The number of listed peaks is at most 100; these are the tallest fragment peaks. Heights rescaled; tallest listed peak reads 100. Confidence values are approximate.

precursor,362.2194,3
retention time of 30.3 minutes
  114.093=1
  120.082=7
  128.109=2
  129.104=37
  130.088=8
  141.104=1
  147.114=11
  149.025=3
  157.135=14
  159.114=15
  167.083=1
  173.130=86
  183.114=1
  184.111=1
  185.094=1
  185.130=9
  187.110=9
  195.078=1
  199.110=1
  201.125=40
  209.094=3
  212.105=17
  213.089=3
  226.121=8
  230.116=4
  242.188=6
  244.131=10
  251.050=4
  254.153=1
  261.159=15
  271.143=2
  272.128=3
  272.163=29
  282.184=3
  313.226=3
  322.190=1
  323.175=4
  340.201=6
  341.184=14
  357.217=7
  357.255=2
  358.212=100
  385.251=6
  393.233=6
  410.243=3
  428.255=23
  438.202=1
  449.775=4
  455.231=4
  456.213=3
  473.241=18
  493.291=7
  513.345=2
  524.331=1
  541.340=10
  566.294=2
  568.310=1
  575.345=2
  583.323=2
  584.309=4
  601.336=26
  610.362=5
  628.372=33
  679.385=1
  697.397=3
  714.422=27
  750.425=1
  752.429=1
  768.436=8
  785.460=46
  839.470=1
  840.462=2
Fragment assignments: y1 147.114; y2 261.159; y3 358.212; y4 473.241; y5 601.336; y6 714.422; y7 785.460; y7(2+) 393.233; y8(2+) 449.775; y9(2+) 493.291; b2 187.110; y1-18 129.104; y1-17 130.088; y2-17 244.131; y3-18 340.201; y3-17 341.184; y4-18 455.231; y4-17 456.213; y5-17 584.309; y6-17 697.397; y7-17 768.436; b3-18 282.184; a2 159.114; int. LA-28 157.135; int. SL-28 173.130; int. SL-18 183.114; int. PN-28 184.111; int. N(+0.98)P-28 185.094; int. LA 185.130; int. SL 201.125; int. PN 212.105; int. N(+0.98)P 213.089; int. LK 242.188; int. SLA-18 254.153; int. SLA 272.163; int. ALK 313.226; int. LKN(+0.98) 357.217; int. SLAL 385.251; int. ALKN(+0.98) 428.255
Peptide call: VSLALKN(+0.98)PNK (almost certain, 99%)
Chemical formula: C48H85N13O15 | Precursor mass error: +7.0 ppm | Intensity explained: 84% | Backbone bonds with an ion: 9 of 9 | Taxon: Homo sapiens | Precursor neutral mass: 1083.636 Da | Order taken from the database: none

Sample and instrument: The sample comes from Homo sapiens. The proteins underwent trypsin digestion. MS2 fragmentation method: HCD.